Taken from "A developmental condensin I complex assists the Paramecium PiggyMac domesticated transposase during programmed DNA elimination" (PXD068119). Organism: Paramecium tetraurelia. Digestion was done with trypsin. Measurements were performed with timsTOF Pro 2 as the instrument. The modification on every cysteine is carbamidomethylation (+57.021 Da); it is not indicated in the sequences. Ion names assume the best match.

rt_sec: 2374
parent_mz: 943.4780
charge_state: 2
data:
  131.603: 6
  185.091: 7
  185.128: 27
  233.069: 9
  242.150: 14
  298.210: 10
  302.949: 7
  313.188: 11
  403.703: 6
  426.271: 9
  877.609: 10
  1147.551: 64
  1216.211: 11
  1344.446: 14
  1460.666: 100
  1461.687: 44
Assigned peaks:
m/z 1147.551: y11
m/z 1460.666: y14
m/z 185.128: b2
m/z 298.210: b3
m/z 426.271: b4
m/z 185.091: int(PS)
m/z 242.150: int(IQ)
ID: IAIQPSEPENASINSTSK - about even, 60%
Precursor neutral mass: 1884.941 Da